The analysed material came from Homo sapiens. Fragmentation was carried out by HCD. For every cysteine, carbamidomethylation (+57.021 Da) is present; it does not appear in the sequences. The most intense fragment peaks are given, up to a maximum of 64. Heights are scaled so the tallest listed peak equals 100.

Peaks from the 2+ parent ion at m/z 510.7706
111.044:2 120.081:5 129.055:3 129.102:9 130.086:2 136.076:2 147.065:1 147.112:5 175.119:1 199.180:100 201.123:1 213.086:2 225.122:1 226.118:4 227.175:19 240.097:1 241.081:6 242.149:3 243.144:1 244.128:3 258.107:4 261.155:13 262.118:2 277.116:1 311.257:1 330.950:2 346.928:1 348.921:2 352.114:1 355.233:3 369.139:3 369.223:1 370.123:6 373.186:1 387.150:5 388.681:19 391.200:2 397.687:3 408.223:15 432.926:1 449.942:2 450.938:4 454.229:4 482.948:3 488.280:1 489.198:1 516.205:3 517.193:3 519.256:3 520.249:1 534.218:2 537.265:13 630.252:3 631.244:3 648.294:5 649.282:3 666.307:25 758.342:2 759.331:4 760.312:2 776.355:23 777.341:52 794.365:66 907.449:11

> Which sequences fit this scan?
LIQEEFNK
P(correct): 99%

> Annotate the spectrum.
a2	199.180
y6	794.365
y6-NH3	777.341
y5	666.307
y6-H2O	776.355
y6-H2O++	388.681
b2	227.175
y3	408.223
y4	537.265
y2	261.155
y7	907.449
y1-H2O	129.102
y1	147.112
y5-H2O	648.294
int. QEE	387.150
imm. F	120.081
int. QE	258.107
y7++	454.229
y4-H2O	519.256
y6++	397.687
int. IQ	242.149
y2-NH3	244.128
b3	355.233
y5-NH3	649.282
int. QEE-H2O	369.139
int. FN	262.118
y1-NH3	130.086
y3-NH3	391.200
int. QEEF	534.218
int. QE-H2O	240.097
int. EF	277.116
y2-H2O	243.144